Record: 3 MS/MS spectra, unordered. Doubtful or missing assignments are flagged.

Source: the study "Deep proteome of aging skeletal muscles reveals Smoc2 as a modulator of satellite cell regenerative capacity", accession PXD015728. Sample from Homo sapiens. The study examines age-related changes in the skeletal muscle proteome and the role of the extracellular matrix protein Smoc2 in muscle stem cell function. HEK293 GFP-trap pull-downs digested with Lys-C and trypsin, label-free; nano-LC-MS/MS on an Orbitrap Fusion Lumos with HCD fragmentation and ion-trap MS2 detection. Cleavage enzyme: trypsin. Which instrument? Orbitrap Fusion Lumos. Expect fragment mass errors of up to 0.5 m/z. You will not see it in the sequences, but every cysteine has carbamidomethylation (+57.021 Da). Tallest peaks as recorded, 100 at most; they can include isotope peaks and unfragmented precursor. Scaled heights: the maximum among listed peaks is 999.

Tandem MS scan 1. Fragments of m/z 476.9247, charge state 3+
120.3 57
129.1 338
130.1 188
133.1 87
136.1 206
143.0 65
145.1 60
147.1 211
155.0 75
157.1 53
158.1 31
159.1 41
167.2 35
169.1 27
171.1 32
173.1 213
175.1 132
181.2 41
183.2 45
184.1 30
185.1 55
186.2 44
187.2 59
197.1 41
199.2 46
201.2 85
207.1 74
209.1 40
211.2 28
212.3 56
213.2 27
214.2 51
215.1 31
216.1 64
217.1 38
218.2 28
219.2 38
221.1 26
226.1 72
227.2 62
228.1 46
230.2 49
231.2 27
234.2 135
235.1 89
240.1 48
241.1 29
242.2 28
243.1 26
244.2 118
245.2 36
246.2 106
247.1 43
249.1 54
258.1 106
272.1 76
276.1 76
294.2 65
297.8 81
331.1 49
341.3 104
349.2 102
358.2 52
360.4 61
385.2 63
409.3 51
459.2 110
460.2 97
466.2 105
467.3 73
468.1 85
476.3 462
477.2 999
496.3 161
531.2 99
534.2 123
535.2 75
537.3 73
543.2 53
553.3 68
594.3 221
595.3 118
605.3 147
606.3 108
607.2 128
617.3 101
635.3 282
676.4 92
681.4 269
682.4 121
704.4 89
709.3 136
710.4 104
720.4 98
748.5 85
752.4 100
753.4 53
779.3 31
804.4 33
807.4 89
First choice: IRDYSLSGAYRK (0.99)
Error: +0.1 ppm | Bond coverage: 7 of 11 | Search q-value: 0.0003 | Protein: Pseudouridylate synthase 7 homolog (PUS7, Q96PZ0) | Location: 565-576
Annotation: 129.1 y1-H2O+, 136.1 imm(Y), 147.1 y1+, 341.3 y6++, 349.2 y9+++, 385.2 b3+, 466.2 y3+, 531.2 b4-NH3+, 537.3 y4+, 594.3 y5+, 617.3 b5-H2O+, 635.3 b5+, 681.4 y6+, 682.4 y6+ M+1, 748.5 b6+

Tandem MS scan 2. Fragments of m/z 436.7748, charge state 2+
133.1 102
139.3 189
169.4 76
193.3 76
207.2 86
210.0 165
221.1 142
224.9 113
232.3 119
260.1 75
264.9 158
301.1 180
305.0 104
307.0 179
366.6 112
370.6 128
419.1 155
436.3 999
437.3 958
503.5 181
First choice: NRVKSLR (0.60)
Annotation: 503.5 y4+

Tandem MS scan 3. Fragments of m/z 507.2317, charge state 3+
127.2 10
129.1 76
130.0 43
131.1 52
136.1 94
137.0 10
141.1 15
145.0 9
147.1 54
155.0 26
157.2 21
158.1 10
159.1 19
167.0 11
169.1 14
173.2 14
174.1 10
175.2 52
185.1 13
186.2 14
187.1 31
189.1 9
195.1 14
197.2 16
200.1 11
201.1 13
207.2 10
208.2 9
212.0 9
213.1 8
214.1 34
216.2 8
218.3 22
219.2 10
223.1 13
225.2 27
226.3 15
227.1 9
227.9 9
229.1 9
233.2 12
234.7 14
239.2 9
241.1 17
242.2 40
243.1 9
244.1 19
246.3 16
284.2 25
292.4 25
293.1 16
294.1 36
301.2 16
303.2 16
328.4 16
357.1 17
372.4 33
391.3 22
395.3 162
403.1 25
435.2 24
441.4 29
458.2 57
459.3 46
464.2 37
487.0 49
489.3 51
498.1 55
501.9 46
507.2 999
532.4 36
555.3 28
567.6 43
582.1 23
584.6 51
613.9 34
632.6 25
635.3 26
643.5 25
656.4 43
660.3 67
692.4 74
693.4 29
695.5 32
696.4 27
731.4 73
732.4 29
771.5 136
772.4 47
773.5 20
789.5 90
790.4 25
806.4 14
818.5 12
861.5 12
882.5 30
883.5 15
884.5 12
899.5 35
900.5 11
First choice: KGSQDSGAPGEAMER (0.99)
Error: +0.0 ppm | Bond coverage: 7 of 14 | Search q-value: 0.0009 | Protein: Regulator of nonsense transcripts 3A (UPF3A, Q9H1J1) | Location: 399-413
Annotation: 157.2 y1-H2O+, 175.2 y1+, 186.2 b2+, 218.3 y3++, 395.3 y7++, 435.2 y3+, 489.3 y4-NH3+, 635.3 y5+, 660.3 b7+, 692.4 y6+, 693.4 y6+ M+1, 731.4 b8+, 732.4 b8+ M+1, 789.5 y7+, 790.4 y7+ M+1